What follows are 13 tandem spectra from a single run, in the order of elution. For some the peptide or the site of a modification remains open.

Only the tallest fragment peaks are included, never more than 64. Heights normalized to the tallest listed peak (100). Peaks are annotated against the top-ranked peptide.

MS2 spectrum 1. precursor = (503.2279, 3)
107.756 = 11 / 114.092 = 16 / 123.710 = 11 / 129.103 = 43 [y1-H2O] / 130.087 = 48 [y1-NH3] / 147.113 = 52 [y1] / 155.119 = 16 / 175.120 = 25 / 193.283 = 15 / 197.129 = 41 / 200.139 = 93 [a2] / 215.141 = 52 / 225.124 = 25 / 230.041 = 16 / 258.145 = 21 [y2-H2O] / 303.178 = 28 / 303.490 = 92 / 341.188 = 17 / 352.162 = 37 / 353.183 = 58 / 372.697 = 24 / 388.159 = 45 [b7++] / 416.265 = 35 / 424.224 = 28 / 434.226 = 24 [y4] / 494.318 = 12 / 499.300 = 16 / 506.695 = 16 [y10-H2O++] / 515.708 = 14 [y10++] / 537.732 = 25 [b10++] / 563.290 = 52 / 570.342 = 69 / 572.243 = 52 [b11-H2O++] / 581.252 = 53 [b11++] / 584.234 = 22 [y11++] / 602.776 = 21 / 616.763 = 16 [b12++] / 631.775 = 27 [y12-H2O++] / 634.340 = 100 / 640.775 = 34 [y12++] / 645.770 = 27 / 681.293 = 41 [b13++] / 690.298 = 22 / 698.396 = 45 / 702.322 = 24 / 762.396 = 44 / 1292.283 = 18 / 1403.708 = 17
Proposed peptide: NIIHGSDAVESAEK plus a calcium ion in place of two protons (+37.947 Da), site not determined [probable]

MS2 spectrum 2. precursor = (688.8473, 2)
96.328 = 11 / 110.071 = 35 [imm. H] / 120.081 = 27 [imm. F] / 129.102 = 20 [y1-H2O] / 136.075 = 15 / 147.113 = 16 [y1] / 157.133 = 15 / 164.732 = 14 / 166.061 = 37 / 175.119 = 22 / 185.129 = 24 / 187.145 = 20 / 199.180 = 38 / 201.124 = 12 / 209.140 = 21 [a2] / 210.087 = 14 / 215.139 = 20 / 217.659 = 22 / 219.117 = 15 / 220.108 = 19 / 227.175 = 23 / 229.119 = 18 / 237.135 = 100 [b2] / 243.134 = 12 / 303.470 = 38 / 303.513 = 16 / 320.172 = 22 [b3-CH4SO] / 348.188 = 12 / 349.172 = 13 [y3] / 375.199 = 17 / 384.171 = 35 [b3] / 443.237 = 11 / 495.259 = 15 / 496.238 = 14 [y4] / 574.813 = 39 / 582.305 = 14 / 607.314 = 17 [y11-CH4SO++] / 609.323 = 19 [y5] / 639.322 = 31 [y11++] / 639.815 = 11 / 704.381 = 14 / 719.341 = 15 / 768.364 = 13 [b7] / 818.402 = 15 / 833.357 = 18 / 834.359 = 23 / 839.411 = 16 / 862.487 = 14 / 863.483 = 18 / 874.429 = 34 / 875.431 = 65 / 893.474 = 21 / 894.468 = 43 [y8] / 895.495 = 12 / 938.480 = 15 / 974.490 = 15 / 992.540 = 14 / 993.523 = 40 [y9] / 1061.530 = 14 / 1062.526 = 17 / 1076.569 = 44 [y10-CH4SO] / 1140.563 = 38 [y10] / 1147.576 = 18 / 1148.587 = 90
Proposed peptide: VHM(ox)VGIDIFSN(deam)K [probable]
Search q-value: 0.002

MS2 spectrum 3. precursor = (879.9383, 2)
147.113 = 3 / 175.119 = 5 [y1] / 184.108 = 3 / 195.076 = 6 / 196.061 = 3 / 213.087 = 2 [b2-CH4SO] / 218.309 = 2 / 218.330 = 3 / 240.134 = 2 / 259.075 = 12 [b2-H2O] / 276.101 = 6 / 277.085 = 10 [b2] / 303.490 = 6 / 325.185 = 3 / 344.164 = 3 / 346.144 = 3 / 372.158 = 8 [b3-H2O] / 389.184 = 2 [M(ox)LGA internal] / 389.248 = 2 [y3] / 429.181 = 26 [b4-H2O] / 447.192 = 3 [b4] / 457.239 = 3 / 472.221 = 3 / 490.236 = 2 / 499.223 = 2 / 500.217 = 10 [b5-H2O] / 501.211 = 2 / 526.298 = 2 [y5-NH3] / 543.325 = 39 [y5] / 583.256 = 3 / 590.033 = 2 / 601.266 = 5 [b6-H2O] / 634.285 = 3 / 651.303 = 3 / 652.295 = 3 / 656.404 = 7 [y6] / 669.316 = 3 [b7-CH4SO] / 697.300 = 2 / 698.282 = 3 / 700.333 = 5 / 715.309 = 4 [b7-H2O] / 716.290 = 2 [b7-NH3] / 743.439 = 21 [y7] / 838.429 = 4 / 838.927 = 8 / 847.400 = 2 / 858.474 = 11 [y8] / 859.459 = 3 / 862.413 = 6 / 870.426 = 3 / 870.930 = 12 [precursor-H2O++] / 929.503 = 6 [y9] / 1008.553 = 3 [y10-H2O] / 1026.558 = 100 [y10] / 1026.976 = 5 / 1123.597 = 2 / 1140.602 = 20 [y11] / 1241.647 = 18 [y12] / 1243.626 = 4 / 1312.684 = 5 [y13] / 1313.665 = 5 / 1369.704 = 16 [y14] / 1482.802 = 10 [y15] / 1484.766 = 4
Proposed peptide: Q(deam)M(ox)LGATNPADSLPGTIR [confident]
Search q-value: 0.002

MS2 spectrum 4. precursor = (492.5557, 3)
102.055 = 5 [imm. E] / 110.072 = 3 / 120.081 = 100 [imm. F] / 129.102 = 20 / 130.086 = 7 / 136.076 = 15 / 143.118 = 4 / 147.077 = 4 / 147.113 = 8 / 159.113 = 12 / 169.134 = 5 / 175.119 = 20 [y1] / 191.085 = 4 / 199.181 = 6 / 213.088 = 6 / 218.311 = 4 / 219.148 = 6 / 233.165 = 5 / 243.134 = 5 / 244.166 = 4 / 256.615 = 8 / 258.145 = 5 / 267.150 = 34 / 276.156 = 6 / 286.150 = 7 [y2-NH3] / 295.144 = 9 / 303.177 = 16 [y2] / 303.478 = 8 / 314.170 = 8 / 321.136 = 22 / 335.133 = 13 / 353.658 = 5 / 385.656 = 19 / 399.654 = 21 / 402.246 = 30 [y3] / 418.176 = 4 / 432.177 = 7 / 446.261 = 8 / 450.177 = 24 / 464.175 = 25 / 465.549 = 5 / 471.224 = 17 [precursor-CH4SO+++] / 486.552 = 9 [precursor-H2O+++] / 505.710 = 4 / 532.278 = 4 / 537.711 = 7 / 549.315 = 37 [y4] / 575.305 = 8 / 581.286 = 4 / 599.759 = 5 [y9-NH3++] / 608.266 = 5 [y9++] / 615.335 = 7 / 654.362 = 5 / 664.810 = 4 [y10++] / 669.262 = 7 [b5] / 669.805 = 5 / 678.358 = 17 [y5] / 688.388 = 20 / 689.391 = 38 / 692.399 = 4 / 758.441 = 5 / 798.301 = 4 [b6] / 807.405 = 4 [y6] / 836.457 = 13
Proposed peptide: M(ox)LQIEEEFVQR and a calcium ion in place of two protons (+37.947 Da), position not fixed by the fragments [probable]

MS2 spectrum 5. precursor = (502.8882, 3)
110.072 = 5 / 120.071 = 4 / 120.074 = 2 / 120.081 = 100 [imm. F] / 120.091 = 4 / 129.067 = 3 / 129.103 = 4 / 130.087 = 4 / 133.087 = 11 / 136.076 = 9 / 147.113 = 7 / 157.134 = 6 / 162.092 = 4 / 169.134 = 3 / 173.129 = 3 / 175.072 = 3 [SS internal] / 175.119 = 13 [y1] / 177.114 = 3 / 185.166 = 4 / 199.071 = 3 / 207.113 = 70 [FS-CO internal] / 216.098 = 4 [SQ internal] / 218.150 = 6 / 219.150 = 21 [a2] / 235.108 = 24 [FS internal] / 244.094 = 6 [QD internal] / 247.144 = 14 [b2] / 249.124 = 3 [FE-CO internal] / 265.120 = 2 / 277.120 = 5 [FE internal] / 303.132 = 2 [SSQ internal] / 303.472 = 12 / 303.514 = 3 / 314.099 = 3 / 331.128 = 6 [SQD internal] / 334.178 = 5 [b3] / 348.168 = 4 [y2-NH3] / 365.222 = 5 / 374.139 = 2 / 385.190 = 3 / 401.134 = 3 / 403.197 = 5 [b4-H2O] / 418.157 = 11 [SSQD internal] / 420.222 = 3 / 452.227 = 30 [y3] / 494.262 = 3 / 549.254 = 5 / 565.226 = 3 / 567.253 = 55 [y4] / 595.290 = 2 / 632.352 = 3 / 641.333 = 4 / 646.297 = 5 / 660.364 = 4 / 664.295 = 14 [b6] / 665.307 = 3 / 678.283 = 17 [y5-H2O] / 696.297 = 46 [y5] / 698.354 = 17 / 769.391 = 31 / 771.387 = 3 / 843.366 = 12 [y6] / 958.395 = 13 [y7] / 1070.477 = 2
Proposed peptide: VFSSQDFEDSW(kyn)R [probable]
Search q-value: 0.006

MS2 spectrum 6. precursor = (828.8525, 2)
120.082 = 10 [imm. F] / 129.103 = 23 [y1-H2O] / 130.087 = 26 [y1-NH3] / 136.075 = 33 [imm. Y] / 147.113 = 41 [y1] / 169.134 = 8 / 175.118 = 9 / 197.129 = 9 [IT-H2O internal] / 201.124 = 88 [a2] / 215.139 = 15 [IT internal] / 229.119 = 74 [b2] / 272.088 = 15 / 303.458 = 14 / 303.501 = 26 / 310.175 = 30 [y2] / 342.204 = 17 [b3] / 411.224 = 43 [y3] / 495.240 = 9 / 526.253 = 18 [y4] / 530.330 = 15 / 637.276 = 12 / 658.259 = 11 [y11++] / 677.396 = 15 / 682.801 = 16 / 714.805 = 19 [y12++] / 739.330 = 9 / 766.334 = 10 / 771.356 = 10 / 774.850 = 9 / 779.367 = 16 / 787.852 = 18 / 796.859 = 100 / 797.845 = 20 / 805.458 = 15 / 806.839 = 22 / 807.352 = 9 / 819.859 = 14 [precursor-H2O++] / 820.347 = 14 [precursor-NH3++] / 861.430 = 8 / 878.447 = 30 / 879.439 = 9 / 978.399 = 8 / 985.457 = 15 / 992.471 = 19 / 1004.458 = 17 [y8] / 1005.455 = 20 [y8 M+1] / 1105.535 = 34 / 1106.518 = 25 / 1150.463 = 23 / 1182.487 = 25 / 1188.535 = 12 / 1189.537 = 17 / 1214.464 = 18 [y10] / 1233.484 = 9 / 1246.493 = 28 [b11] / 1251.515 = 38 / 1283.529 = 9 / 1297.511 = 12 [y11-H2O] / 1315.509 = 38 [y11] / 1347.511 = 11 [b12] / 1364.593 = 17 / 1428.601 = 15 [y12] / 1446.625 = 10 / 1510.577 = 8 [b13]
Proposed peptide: DIITGDEMFADTYK, carrying a potassium ion in place of a proton (+37.956 Da) at an undetermined site [probable]

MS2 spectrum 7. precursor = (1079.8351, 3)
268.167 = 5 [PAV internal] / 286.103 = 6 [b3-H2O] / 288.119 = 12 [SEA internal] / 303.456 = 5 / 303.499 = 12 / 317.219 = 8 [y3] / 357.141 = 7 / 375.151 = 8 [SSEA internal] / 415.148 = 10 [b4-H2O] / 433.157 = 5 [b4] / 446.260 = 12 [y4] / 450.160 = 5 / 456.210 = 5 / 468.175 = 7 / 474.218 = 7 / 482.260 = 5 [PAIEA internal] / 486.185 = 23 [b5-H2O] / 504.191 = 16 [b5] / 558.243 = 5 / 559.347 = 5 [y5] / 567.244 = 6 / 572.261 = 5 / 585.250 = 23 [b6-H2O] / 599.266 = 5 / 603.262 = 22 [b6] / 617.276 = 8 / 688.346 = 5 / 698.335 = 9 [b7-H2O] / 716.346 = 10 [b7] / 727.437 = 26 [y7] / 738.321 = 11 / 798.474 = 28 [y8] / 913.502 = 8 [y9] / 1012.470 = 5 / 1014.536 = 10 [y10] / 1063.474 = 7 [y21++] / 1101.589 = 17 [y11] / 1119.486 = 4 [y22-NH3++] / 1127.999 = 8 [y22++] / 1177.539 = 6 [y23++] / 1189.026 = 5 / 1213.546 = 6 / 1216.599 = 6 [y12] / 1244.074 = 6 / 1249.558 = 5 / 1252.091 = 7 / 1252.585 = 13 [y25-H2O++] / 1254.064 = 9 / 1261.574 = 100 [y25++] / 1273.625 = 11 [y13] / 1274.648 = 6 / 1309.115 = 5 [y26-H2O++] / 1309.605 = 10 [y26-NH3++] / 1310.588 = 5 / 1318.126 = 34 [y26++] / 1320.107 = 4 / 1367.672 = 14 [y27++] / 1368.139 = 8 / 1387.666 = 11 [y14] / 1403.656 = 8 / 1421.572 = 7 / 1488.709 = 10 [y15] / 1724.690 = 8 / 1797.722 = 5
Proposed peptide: ESSEAVLPAVENGSEEVTNGDSTDAPAIEAVK with a sodium ion in place of a proton (+21.982 Da) (unlocalised) [probable]

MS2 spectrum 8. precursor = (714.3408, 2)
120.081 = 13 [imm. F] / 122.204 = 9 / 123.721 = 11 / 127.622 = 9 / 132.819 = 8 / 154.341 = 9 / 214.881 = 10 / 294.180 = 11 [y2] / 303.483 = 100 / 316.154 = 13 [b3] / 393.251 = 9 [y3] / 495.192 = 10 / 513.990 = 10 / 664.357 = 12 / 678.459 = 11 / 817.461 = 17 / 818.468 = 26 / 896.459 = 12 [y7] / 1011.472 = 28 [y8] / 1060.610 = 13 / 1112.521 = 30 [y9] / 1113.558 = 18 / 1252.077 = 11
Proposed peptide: SDLTDTEW(ox)AVFK [unlikely]

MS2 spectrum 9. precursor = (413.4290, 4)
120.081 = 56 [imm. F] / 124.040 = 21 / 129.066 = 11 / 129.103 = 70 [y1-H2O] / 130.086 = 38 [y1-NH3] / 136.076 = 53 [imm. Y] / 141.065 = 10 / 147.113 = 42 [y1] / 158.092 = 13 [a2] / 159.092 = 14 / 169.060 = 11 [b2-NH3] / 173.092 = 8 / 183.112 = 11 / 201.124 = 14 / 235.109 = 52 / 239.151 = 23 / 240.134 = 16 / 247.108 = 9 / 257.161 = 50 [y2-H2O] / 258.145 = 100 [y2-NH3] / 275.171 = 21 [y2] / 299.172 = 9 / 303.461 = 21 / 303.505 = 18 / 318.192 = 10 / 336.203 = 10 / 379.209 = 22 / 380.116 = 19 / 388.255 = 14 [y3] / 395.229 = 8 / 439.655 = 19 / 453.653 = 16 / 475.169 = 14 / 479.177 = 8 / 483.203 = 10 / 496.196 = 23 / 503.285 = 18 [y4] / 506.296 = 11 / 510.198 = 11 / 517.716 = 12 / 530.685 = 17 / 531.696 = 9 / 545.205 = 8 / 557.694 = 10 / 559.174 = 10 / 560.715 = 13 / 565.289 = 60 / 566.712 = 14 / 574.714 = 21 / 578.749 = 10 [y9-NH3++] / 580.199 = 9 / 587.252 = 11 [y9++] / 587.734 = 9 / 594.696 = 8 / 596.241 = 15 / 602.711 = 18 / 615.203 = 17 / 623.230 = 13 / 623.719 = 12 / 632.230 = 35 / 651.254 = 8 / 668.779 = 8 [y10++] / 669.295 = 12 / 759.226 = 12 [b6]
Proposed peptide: NAEYDQFLEDIQK with a calcium ion in place of two protons (+37.947 Da) (unlocalised) [probable]

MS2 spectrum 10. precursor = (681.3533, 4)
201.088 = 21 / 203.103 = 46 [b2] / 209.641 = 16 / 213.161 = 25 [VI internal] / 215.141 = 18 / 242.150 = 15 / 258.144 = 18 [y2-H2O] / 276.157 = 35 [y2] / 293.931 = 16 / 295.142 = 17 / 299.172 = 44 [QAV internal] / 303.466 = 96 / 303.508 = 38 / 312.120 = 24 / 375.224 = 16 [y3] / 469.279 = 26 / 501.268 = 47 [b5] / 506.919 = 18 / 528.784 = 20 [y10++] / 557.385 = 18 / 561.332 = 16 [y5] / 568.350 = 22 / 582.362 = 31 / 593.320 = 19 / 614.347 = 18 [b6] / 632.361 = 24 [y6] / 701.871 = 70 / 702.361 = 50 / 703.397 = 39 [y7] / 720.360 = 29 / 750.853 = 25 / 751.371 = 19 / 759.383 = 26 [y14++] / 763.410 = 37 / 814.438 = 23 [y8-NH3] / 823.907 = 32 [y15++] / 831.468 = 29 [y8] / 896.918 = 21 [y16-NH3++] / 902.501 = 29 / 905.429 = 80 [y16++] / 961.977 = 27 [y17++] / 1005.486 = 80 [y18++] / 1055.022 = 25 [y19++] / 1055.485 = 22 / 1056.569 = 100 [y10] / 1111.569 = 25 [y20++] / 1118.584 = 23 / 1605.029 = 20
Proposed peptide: TTQAVIVSIYEDPVQPQQAASVVEK and a sodium ion in place of a proton (+21.982 Da), position not fixed by the fragments [probable]

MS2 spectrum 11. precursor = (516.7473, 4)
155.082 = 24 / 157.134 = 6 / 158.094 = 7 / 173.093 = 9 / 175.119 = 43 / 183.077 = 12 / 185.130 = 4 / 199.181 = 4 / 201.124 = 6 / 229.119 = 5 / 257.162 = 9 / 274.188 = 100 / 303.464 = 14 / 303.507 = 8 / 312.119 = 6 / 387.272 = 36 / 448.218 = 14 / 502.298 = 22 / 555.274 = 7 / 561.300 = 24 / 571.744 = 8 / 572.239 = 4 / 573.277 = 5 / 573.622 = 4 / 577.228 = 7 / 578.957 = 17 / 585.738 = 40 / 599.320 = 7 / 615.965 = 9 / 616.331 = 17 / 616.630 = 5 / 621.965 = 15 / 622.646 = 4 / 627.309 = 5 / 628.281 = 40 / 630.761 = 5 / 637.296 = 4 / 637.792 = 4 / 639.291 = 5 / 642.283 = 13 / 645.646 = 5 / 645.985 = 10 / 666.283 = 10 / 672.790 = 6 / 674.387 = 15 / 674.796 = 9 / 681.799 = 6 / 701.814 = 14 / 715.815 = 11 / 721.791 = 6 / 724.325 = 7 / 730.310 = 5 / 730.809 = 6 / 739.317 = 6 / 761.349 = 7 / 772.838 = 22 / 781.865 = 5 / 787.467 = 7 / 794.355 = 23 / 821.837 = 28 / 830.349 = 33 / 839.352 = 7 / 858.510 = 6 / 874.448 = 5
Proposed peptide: no reliable match

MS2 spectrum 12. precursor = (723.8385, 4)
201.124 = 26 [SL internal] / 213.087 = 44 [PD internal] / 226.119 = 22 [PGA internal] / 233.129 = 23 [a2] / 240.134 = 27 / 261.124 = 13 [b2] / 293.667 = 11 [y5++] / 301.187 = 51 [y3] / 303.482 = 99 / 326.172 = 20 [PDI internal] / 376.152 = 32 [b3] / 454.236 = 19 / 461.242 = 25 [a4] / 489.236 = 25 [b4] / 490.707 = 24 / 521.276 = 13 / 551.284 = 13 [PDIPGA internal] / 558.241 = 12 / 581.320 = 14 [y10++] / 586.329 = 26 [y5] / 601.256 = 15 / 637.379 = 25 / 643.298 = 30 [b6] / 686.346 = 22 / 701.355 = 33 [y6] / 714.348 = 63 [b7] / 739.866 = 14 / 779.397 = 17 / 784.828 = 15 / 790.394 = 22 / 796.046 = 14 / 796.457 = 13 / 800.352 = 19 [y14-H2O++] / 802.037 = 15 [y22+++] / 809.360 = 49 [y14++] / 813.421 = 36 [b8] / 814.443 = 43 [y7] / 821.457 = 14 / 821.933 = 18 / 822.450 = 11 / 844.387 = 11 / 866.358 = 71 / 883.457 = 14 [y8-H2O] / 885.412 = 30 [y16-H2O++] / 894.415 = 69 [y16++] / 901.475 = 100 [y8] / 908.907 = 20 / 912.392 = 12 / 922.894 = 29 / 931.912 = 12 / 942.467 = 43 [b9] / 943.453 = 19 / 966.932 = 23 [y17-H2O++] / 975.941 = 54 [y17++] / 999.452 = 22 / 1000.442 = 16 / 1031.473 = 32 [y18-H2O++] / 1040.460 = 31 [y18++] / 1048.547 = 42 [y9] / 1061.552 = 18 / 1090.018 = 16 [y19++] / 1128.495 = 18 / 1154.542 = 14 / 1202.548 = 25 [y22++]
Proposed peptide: YPDIPGAVEYGITSDDLFSLDREPGK with a potassium ion in place of a proton (+37.956 Da) (unlocalised) [probable]

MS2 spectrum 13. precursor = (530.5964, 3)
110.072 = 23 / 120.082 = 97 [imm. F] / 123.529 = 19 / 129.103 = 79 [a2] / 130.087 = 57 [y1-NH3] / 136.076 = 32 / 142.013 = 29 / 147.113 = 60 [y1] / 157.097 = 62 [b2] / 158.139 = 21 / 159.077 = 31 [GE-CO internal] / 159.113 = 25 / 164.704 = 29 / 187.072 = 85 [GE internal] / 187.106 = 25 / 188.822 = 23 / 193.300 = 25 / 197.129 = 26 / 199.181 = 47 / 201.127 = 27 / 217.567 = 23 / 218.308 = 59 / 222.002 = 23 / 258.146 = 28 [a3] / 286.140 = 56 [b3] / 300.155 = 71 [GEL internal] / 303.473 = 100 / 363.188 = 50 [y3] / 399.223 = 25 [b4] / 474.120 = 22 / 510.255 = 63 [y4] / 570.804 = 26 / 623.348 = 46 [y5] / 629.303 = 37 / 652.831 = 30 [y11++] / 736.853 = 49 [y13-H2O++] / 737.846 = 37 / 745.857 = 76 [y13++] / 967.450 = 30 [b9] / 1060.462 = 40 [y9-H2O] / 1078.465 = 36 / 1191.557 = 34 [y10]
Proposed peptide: VGELLGDFNLFSEK with a sodium ion in place of a proton (+21.982 Da) (unlocalised) [probable]

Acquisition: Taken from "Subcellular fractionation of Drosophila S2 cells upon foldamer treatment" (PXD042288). The analysed material came from Drosophila melanogaster. Cells were separated with a subcellular protein fractionation kit with an adapted MNase step, then digested by iST with SP3. Peptides were run on nanoLC C18 with a 50-min gradient and DDA on a Q Exactive HF or Orbitrap Exploris 480. Sample conditions: material: cultured cells; medium: Schneider's Drosophila medium; time: 48 h. Protein digestion was performed with trypsin. Instrument = Q Exactive HF; fragmentation = HCD.